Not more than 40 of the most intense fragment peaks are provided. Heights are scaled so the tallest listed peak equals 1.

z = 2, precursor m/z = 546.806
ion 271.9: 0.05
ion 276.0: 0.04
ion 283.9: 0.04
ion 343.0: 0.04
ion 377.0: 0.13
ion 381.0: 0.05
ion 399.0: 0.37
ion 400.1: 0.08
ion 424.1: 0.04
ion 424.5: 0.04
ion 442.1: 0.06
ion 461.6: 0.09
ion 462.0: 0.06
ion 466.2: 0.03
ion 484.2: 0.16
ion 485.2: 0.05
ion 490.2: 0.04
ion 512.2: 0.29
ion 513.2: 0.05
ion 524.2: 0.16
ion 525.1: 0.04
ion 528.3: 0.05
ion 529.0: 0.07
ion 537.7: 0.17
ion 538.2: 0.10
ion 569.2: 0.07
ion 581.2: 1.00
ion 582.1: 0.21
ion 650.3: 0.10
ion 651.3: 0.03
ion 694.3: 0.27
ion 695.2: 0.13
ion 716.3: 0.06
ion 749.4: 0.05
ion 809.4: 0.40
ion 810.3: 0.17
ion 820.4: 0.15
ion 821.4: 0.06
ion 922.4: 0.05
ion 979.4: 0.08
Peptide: LGIDLGFTTR
Estimated confidence: 50%
Lower-ranked matches: LGIDIGFTTR - 50%
Peaks accounted for, taking the likeliest candidate: 276.0 is y2 | 377.0 is y3 | 524.2 is y4 | 581.2 is y5 | 694.3 is y6 | 809.4 is y7 | 922.4 is y8 | 461.6 is y8^2+ | 979.4 is y9 | 490.2 is y9^2+ | 283.9 is b3 | 399.0 is b4 | 512.2 is b5 | 569.2 is b6 | 716.3 is b7 | 381.0 is b4-H2O | 484.2 is a5 | 537.7 is precursor-H2O^2+ | 400.1 is b4 iso1 | 513.2 is b5 iso1 | 525.1 is y4 iso1 | 582.1 is y5 iso1 | 695.2 is y6 iso1 | 810.3 is y7 iso1

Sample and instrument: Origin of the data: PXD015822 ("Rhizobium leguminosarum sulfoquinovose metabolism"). The biological material was derived from Rhizobium cf. leguminosarum. Experimental condition: material: whole cell lysate; treatment: sulfoquinovose. Proteolysis was carried out with trypsin. For these measurements the instrument was LTQ Orbitrap Elite and fragmentation was done by CID. Fragment tolerance: 0.5 m/z.